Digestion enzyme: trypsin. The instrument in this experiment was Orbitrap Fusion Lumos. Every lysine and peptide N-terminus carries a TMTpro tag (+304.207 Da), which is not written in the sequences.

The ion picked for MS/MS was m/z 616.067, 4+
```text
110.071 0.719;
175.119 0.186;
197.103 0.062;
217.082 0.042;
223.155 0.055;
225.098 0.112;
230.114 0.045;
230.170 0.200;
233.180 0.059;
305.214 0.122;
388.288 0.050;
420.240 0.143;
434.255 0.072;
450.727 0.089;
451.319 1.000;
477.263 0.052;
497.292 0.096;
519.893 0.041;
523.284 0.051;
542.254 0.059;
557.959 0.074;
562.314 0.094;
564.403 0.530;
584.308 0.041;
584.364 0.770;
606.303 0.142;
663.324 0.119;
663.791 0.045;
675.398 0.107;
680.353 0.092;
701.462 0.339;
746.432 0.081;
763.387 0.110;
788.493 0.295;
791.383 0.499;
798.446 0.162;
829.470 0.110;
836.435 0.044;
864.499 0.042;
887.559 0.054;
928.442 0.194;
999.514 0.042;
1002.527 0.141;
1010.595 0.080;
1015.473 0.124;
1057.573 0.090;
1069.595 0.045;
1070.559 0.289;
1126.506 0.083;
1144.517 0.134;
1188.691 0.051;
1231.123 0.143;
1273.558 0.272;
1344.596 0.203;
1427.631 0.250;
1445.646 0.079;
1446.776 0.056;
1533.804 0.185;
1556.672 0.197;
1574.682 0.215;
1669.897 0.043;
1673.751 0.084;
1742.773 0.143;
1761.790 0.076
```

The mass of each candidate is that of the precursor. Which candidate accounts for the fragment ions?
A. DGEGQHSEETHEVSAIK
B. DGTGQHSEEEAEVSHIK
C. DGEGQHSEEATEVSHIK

Select C (DGEGQHSEEATEVSHIK). Number of matched b and y ions: 14 for A, 12 for B and 21 for C.

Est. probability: 99%
Identified fragments: 451.32 = y1+; 110.07 = imm(H); 564.40 = y2+; 791.38 = b5+; 701.46 = y3+; 788.49 = y4+; 1273.56 = b9+; 1427.63 = b11-H2O+; 1574.68 = b12+; 1344.60 = b10+; 1556.67 = b12-H2O+; 928.44 = b6+; 1533.80 = y11+; 1231.12 = prec++; 1742.77 = b14-H2O+; 420.24 = b1+; 606.30 = b3+; 1144.52 = b8+; 1015.47 = b7+; 305.21 = tag ion; 663.32 = b4+; 225.10 = HS internal; 763.39 = a5+; 1673.75 = b13+; 1126.51 = b8-H2O+; 1445.65 = b11+; 197.10 = HS-CO internal; 1446.78 = y10+; 887.56 = y5+; 477.26 = b2+; 1188.69 = y8+; 663.79 = b10-H2O++; 217.08 = SE internal